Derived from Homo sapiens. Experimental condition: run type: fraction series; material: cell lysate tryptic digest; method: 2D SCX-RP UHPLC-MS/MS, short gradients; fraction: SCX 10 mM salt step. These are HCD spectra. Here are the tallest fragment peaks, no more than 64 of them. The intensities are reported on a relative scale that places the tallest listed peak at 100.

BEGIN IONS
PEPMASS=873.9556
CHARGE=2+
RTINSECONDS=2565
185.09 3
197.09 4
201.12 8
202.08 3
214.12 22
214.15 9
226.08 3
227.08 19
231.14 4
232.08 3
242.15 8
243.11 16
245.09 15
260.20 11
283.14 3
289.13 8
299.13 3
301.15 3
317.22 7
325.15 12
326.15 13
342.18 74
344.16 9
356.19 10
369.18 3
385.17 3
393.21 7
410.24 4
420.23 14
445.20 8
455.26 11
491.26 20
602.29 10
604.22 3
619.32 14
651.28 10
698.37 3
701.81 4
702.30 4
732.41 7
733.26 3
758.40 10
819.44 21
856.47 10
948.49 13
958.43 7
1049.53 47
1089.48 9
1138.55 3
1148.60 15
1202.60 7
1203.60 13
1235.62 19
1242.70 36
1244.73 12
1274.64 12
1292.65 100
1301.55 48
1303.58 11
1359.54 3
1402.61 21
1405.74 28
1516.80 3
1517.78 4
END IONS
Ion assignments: 260.20 [y2], 420.23 [y3], 491.26 [y4], 619.32 [y5], 732.41 [y6], 819.44 [y7], 948.49 [y8], 1049.53 [y9], 1148.60 [y10], 1235.62 [y11], 1292.65 [y12], 1405.74 [y13], 214.12 [b2], 342.18 [b3], 455.26 [b4], 602.29 [y5-17], 1274.64 [y12-18], 758.40 [y14-18^2+], 197.09 [b2-17], 325.15 [b3-17], 201.12 [internal VT], 214.15 [internal QI-28], 232.08 [internal AC[Carbamidomethyl]], 242.15 [internal QI], 243.11 [internal NQ], 289.13 [internal C[Carbamidomethyl]K], 356.19 [internal NQI]
Interpretation: VNQIGSVTESLQAC[Carbamidomethyl]KL - likely, 65%; or VNQIGSVTESIQAC[Carbamidomethyl]KL - unlikely, 30%
Mass alone cannot separate the I and L versions.
Measured neutral mass: 1745.897 Da